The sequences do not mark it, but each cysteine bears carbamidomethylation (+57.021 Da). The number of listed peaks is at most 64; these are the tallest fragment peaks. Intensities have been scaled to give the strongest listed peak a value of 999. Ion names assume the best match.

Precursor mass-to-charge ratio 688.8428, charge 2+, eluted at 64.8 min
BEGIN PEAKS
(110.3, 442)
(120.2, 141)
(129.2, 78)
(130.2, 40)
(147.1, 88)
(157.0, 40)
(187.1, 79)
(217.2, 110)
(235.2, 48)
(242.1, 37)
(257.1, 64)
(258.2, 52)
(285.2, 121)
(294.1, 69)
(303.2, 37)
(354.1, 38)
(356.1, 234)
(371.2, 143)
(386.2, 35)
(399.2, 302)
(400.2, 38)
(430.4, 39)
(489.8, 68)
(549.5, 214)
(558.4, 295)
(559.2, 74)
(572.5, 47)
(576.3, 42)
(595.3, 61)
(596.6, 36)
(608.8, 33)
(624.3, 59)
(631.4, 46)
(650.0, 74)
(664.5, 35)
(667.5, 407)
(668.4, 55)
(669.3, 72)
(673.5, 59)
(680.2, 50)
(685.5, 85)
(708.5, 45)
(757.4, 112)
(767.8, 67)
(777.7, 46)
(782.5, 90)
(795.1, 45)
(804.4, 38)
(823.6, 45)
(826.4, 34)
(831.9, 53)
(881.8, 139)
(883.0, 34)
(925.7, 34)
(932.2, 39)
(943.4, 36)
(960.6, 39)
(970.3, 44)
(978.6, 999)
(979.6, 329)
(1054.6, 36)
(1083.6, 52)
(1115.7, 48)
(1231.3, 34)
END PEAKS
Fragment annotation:
978.6	y9
110.3	immonium H
979.6	y9 M+1
399.2	b3
558.4	y10^2+
549.5	y10-18^2+
371.2	a3
120.2	immonium F
881.8	y8
782.5	y7
147.1	y1
129.2	y1-18
669.3	y6
294.1	y2
489.8	y9^2+
595.3	b5
1083.6	b10
1115.7	y10
708.5	b6
960.6	y9-18
400.2	b3 M+1
925.7	b8
ID: [Carbamyl]-AFHPVLCGSAFK
Reliability: 85%
Other possibilities: none
Modifications: carbamylation on the N-terminus
Monoisotopic mass: 1375.6707 Da
Share of listed intensity explained: 58%
Organism: Methylorubrum extorquens
Measured neutral mass: 1375.671 Da
Stretches of unproven order: A1-F2, C7-G8, S9-A10

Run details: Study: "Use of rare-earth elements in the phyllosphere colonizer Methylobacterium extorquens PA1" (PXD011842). Sample origin: Methylorubrum extorquens PA1. Conditions of this sample: strain: PA1; material: bacterial cells. Proteins were digested with trypsin. Precursors were fragmented using HCD; instrument: Orbitrap Fusion. The fragment scans are low resolution (about ±0.5 m/z).